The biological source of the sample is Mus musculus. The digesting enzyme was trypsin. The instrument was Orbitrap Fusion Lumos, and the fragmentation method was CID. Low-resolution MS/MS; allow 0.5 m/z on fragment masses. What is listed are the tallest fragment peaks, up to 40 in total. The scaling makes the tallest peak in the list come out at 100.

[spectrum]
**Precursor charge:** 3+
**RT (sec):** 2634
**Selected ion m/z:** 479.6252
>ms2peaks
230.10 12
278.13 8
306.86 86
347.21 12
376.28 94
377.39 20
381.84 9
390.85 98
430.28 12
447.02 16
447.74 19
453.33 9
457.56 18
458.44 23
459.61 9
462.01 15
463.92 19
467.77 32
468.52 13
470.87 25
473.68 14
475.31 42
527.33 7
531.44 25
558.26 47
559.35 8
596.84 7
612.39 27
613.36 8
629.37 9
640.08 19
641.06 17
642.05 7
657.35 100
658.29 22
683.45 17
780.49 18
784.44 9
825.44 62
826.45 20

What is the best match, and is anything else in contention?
{"(tmt)-AEQVPAHVK(tmt)": 0.99}

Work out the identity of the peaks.
b4 at 657.35 | y5++ at 390.85 | y1 at 376.28 | y3++ at 306.86 | b6 at 825.44 | b3 at 558.26 | y2 at 475.31 | y3 at 612.39 | b8++ at 531.44 | b4 M+1 at 658.29 | b6 M+1 at 826.45 | y1 M+1 at 377.39 | y5 at 780.49 | y4 at 683.45 | precursor-H2O+++ at 473.68 | b2 at 430.28 | b3 M+1 at 559.35 | y3 M+1 at 613.36

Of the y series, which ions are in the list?
y1, y2, y3, y4 and y5.

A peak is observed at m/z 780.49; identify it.
The annotation at m/z 780.49 is y5, which stands for the last 5 residues (PAHVK), charge 1+.